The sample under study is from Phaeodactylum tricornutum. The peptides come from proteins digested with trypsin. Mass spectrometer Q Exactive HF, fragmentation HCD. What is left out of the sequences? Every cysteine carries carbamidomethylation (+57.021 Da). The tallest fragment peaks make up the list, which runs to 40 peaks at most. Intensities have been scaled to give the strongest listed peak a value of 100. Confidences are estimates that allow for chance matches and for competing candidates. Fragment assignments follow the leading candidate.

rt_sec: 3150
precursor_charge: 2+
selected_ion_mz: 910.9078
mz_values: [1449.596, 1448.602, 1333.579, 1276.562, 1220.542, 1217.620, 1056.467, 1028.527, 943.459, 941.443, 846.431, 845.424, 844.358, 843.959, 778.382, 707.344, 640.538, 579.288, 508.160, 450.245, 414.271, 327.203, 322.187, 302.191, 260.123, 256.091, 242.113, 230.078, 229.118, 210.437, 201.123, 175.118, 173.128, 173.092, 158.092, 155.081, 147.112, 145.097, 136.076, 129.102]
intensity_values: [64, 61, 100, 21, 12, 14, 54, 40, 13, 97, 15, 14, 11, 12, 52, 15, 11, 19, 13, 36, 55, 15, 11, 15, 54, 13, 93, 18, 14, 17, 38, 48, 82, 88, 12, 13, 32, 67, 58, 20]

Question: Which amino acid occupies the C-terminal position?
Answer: R, that is, arginine.

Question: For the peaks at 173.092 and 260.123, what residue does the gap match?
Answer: Observed difference: 87.031. Matching residue: serine (S). Residue mass: 87.032.

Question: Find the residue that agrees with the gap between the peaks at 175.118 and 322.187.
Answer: The step is 147.069; phenylalanine (F) has residue mass 147.068 and matches it.

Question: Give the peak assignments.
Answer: y(1) +R at 175.118, y(2) +F at 322.187, y(3) +Q at 450.245, y(4) +E at 579.288, y(5) +Q at 707.344, y(6) +A at 778.382, y(7) +Y at 941.443, y(8) +D at 1056.467, y(10) +GY at 1276.562, y(11) +G at 1333.579, y(12) +D at 1448.602, b(2) +TA at 173.092, b(3) +S at 260.123, y(1)-NH3 at 158.092, b(2)-H2O at 155.081, b(3)-H2O at 242.113, a(2) at 145.097, int SI-CO at 173.128, int SI at 201.123, int ID at 229.118, int DGG at 230.078, imm. Y at 136.076, y(12)+i at 1449.596

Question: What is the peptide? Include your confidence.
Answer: TASIDGGYDYAQEQFR - 99%

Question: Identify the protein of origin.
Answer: PDZ domain-containing protein (PHATRDRAFT_42501, B7FRI1), residues 599 to 614.

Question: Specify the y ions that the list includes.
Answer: y1, y2, y3, y4, y5, y6, y7, y8, y10, y11 and y12.

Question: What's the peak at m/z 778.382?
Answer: m/z: 778.382 | Ion: y(6) | Description: the last 6 residues (AQEQFR), charge 1+

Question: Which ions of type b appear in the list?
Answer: b2 and b3.